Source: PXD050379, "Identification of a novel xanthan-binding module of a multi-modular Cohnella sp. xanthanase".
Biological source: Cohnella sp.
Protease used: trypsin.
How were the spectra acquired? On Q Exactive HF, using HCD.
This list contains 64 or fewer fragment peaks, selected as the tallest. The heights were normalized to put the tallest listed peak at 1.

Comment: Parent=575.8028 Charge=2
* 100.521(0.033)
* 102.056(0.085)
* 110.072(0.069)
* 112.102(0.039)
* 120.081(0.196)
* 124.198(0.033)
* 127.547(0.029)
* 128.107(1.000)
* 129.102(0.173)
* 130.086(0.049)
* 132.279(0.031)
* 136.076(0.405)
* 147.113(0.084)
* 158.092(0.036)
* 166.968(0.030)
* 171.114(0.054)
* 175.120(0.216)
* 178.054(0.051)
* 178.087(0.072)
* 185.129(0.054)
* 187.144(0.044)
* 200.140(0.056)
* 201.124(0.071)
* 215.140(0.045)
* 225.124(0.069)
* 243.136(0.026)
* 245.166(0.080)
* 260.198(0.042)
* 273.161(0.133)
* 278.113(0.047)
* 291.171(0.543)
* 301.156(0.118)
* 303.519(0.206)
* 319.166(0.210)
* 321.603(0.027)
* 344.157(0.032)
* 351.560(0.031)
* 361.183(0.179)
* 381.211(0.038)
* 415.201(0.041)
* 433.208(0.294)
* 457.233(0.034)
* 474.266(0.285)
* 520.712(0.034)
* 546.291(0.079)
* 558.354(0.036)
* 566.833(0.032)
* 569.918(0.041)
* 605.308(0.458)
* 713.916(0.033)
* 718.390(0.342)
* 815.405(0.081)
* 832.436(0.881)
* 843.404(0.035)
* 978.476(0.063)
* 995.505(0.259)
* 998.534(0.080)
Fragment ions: 175.120 is y1, 361.183 is y3, 474.266 is y4, 605.308 is y5, 718.390 is y6, 832.436 is y7, 995.505 is y8, 319.166 is b2, 433.208 is b3, 546.291 is b4, 158.092 is y1-NH3, 344.157 is y3-NH3, 815.405 is y7-NH3, 978.476 is y8-NH3, 301.156 is b2-H2O, 415.201 is b3-H2O, 128.107 is a1, 291.171 is a2, 171.114 is internal-IG, 278.113 is internal-YN, 102.056 is Imm-E, 136.076 is Imm-Y
Top candidate: (ac)-LYNLMIGER (0.85)
Modified residues: acetylation on the N-terminus | Chemical formula: C51H83N13O15S | Theoretical neutral mass: 1149.5852 Da | Bond coverage: 7 of 8 | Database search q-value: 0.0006 | Precursor neutral mass: 1149.591 Da